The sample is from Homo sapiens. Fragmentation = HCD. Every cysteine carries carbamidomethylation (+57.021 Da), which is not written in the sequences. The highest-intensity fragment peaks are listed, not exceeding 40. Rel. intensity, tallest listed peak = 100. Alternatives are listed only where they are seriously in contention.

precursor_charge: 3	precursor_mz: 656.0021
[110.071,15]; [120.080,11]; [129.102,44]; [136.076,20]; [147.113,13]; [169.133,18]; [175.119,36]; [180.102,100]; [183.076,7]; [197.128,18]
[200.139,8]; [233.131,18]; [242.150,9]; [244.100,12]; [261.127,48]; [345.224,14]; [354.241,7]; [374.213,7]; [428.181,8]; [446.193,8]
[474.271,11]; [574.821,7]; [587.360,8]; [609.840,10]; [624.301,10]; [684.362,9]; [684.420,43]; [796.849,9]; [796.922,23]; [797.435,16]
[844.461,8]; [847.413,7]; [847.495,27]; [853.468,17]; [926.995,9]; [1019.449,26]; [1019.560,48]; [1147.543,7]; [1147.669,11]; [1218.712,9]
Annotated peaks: 175.119 -> y1, 345.224 -> y3, 474.271 -> y4, 587.360 -> y5, 684.420 -> y6, 609.840 -> y11++, 261.127 -> b2, 374.213 -> b3, 197.128 -> b2-CH4SO, 684.362 -> b7-CH4SO, 233.131 -> a2, 136.076 -> Y immonium
Call: IM[Oxidation]LSGETAKGDYPLEAVR
Match probability: 0.90
Modified residues: oxidation on M2
Monoisotopic mass: 1964.9877 Da
Mass error: -1.7 ppm
Intensity explained: 33%
Bonds covered: 8 of 17
Source protein: Pyruvate kinase PKM (PKM, P14618)
Protein positions: 359-376
Observed mass: 1964.984 Da
Residues the ladder does not order: I1-M2, S4-T7, A8-Y12, A16-V17